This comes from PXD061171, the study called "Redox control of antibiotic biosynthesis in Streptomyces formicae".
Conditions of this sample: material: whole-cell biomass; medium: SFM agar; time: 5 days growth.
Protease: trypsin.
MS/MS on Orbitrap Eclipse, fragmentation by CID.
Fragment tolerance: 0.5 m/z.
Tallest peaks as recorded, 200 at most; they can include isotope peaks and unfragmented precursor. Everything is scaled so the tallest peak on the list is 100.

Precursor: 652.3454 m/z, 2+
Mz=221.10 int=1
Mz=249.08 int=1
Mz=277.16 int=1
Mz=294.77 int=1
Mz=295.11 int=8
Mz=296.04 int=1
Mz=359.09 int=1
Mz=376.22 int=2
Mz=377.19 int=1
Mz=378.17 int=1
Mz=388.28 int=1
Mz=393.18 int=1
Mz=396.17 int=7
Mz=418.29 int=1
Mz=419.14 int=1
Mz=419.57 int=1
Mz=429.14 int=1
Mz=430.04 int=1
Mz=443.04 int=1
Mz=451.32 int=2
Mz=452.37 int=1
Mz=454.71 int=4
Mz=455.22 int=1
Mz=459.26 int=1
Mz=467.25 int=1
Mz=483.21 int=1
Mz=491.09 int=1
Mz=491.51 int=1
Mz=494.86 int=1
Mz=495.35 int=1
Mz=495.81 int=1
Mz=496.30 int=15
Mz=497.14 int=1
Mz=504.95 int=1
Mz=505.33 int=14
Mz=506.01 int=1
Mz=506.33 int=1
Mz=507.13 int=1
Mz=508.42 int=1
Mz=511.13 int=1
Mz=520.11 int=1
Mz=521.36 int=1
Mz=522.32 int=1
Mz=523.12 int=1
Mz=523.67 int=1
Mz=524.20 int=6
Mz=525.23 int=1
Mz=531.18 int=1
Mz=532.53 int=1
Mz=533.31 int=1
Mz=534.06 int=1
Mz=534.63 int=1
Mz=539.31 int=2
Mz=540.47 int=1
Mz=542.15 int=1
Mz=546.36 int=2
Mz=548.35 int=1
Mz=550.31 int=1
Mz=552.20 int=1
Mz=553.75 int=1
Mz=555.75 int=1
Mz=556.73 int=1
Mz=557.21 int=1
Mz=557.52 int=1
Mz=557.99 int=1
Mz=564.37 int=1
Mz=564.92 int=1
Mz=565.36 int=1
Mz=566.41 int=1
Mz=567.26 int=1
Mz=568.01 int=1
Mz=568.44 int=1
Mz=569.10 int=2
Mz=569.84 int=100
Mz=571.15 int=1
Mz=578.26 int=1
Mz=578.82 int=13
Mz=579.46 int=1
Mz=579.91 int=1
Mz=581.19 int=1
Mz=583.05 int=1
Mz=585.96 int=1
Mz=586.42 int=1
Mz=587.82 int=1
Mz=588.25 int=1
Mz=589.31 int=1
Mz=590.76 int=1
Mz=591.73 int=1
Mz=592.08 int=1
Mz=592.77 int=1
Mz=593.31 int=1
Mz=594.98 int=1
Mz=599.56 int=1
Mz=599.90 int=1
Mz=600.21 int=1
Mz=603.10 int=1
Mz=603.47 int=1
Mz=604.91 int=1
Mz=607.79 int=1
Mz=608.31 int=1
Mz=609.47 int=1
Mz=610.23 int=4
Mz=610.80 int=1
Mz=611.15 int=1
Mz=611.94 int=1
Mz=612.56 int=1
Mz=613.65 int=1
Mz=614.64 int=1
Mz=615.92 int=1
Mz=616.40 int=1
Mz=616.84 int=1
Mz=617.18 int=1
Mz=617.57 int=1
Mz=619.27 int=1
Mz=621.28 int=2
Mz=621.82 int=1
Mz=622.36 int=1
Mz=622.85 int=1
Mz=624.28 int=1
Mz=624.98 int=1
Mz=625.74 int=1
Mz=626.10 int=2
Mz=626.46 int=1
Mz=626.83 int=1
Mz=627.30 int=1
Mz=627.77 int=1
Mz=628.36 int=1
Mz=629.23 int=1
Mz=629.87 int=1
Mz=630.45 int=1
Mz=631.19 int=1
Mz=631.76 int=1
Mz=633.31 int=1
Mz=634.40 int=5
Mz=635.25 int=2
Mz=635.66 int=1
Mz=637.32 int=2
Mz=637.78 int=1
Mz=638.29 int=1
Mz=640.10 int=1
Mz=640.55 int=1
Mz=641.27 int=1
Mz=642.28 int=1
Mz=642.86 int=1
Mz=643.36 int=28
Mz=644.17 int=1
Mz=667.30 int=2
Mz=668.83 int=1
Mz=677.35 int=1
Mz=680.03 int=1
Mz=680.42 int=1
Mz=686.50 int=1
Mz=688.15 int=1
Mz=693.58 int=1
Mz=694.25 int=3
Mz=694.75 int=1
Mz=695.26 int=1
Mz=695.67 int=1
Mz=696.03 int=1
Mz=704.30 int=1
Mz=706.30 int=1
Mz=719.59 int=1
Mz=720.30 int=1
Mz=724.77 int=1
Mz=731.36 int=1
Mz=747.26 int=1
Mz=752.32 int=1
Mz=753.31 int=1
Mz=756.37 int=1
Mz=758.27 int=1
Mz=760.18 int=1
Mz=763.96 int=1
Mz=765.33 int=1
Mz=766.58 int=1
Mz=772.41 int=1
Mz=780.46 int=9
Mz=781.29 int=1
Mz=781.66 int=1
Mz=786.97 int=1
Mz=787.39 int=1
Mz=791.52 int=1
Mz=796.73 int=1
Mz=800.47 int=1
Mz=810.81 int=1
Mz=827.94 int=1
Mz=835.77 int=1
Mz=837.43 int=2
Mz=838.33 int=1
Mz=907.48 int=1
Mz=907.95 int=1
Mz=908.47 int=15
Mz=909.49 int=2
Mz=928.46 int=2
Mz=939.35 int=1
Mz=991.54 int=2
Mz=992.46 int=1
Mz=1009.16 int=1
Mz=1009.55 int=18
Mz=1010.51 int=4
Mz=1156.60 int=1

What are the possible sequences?
(+304.21)-AYAGLGATFE
Match confidence: very high

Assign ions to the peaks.
295.11 = y2; 396.17 = y3; 524.20 = y5; 694.25 = y7; 610.23 = b3; 780.46 = b5; 908.47 = b7; 1009.55 = b8; 991.54 = b8-H2O; 643.36 = precursor-H2O²⁺; 525.23 = y5 iso1; 781.29 = b5 iso1; 909.49 = b7 iso1; 992.46 = b8-H2O iso1; 1010.51 = b8 iso1

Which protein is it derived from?
Neutral metalloproteinase (KY5_2644, A0A291Q7R8), residues 114 to 123; it is shared, with other genes numbering 1.

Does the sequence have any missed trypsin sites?
It has none.